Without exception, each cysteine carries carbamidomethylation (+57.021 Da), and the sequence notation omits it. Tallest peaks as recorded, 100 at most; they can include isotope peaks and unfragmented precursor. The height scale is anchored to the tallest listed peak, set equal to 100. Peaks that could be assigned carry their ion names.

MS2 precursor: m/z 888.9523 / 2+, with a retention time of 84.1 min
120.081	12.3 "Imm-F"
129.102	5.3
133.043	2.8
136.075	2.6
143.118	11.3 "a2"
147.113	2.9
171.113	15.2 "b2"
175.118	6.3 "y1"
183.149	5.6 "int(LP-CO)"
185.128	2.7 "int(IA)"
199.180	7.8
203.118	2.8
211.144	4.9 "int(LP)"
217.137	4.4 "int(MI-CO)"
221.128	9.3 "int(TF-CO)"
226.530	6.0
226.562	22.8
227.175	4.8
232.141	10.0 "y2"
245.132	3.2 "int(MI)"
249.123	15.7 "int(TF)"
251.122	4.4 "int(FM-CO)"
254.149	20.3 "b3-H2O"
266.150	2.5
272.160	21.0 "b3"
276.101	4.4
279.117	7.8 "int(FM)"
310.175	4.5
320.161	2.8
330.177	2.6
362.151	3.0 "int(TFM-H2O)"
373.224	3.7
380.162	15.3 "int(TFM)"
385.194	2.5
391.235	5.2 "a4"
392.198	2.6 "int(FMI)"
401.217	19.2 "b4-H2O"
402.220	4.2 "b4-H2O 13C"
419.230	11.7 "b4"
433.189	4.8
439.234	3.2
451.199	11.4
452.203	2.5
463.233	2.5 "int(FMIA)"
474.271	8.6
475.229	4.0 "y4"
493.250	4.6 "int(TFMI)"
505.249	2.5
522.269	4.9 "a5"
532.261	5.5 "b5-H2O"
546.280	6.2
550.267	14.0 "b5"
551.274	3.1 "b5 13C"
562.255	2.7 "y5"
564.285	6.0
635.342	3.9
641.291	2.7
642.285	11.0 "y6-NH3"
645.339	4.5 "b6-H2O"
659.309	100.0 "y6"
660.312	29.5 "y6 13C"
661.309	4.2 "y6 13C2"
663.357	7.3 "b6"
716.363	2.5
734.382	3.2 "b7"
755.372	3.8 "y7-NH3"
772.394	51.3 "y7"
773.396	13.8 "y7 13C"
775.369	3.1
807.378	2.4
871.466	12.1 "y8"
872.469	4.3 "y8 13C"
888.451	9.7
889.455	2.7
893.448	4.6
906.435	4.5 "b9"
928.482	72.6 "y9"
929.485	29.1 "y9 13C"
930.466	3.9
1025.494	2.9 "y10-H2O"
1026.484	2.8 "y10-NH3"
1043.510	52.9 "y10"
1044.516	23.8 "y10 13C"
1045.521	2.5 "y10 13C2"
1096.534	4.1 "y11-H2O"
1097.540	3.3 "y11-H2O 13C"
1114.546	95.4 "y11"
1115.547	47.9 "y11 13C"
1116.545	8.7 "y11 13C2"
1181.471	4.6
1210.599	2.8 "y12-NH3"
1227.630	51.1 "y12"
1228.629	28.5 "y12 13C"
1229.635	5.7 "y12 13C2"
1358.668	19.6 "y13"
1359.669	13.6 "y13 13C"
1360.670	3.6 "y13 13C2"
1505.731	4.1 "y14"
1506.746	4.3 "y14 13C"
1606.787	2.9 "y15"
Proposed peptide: AVTFMIADGVLPSNEGR
Estimated probability: 99%
Error: +1.4 ppm
Share of listed intensity explained: 86%
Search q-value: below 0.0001
Protein: Alanine--tRNA ligase (alaS, H9U9P0)
Protein's organism: Fervidobacterium pennivorans
Residues whose order the peaks leave open: A1-V2, N14-E15

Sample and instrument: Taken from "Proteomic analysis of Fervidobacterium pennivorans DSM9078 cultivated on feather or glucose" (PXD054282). Source organism: Fervidobacterium pennivorans DSM 9078. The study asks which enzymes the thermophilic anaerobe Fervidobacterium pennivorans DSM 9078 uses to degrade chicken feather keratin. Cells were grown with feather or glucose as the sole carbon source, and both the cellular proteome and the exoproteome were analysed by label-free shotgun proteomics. Sample details: strain: DSM 9078; genome: CP003260. Proteolysis was carried out with trypsin. Run on Orbitrap Exploris 480.